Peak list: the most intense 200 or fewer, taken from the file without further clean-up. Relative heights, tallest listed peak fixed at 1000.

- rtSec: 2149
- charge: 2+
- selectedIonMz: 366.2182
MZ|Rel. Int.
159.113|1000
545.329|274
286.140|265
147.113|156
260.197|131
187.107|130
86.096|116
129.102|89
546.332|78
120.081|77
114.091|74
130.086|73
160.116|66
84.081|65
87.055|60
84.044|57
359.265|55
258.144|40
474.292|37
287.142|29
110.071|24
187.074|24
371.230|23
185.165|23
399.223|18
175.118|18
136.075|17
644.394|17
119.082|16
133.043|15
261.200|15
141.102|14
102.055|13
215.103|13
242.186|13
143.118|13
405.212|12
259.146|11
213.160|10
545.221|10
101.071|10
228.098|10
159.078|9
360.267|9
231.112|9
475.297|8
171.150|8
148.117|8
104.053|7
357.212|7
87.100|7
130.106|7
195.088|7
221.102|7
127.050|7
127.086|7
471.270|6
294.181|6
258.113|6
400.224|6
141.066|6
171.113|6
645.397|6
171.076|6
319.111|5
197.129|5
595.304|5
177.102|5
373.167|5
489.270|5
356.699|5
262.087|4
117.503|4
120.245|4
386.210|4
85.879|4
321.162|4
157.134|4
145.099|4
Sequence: SVADVIK
Certainty: confident
Alternatives: none close
Theoretical neutral mass: 730.4225 Da
Matched intensity: 82%
Bond coverage: 6 of 6
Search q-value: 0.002
Taxon: Cupriavidus metallidurans
Neutral mass: 730.422 Da
Explained peaks:
* 159.113 = a_2
* 545.329 = y_5
* 286.140 = internal VAD
* 147.113 = y_1
* 260.197 = y_2
* 187.107 = b_2
* 86.096 = L/I immonium
* 129.102 = y_1-18
* 546.332 = y_5 isotope
* 130.086 = y_1-17
* 160.116 = a_2 isotope
* 84.081 = K-17 immonium
* 359.265 = y_3
* 258.144 = b_3
* 474.292 = y_4
* 287.142 = internal VAD isotope
* 185.165 = internal VI-28
* 399.223 = internal ADVI
* 644.394 = y_6
* 261.200 = y_2 isotope
* 215.103 = internal DV
* 242.186 = y_2-18
* 143.118 = internal VA-28
* 259.146 = b_3 isotope
* 213.160 = internal VI
* 360.267 = y_3 isotope
* 475.297 = y_4 isotope
* 148.117 = y_1 isotope
* 357.212 = prec-18^2+
* 87.100 = L/I immonium isotope
* 130.106 = y_1-18 isotope
* 400.224 = internal ADVI isotope
* 171.113 = internal VA
* 645.397 = y_6 isotope
* 373.167 = b_4

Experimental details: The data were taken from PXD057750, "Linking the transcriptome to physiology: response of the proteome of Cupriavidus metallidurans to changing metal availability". The origin of the sample is Cupriavidus metallidurans CH34. Experimental condition: medium: Tris-buffered mineral salt medium with sodium gluconate. The digest was prepared with trypsin. For these measurements the instrument was Orbitrap Exploris 480 and fragmentation was done by HCD.